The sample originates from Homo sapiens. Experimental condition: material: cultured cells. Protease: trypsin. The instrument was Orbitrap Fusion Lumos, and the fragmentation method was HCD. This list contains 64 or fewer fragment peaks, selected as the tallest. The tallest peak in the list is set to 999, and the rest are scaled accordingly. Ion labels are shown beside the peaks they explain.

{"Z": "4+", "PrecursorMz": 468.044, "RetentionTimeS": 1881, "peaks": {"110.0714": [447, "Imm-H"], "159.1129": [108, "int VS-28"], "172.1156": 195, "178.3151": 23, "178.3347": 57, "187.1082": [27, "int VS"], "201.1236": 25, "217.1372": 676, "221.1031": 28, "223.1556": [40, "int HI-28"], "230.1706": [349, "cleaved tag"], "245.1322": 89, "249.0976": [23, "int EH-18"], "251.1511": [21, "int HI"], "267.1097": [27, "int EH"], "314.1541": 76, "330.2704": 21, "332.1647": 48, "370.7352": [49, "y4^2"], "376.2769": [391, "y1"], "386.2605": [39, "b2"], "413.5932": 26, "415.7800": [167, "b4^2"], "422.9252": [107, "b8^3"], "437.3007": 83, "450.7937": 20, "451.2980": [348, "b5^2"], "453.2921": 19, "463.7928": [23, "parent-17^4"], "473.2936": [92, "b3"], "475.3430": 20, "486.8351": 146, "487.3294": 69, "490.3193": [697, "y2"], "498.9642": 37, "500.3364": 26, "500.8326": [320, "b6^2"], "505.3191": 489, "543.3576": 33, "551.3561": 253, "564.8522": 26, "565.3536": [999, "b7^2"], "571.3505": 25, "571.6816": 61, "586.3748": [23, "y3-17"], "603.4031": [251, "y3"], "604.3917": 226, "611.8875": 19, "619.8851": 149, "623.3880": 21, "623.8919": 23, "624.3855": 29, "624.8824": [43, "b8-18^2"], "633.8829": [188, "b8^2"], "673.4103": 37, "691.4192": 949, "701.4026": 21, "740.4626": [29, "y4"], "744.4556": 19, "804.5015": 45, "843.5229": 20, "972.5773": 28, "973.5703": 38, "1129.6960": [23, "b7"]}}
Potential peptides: {"(tmt)-GVSK(tmt)AVEHINK(tmt)": "99%"}
PTMs: a TMT 6/10/11-plex tag on the N-terminus, a TMT 6/10/11-plex tag on K4 and a TMT 6/10/11-plex tag on K11 | Chemical formula: C75[13C]12H148N19[15N]3O22 | Monoisotopic mass: 1868.1452 Da | Measured neutral mass: 1868.147 Da